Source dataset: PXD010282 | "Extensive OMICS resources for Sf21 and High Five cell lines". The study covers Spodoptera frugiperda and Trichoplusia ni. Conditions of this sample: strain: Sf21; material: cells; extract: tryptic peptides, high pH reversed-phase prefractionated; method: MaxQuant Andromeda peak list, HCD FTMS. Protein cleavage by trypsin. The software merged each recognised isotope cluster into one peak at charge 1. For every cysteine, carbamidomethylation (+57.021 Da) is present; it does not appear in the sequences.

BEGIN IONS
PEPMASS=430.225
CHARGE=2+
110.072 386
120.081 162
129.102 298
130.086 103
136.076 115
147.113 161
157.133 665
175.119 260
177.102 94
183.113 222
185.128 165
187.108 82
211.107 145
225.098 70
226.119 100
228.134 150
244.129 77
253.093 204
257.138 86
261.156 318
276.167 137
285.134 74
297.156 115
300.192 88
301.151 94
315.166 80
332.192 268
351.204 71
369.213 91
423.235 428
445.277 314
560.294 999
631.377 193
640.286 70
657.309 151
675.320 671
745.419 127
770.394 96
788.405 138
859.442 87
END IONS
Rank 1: ALDHFTR (0.99)
PTMs: none; Bond coverage: 6 of 6; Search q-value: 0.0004; Peptide ends: one end was not made by the enzyme
Explained peaks: 175.119: y1 +R, 276.167: y2 +T, 423.235: y3 +F, 560.294: y4 +H, 675.320: y5 +D, 788.405: y6 +L, 185.128: b2 +AL, 657.309: y5-H2O, 770.394: y6-H2O, 157.133: a2, 859.442: precursor, 225.098: DH-CO internal, 253.093: DH internal, 257.138: HF-CO internal, 285.134: HF internal, 110.072: imm. H, 120.081: imm. F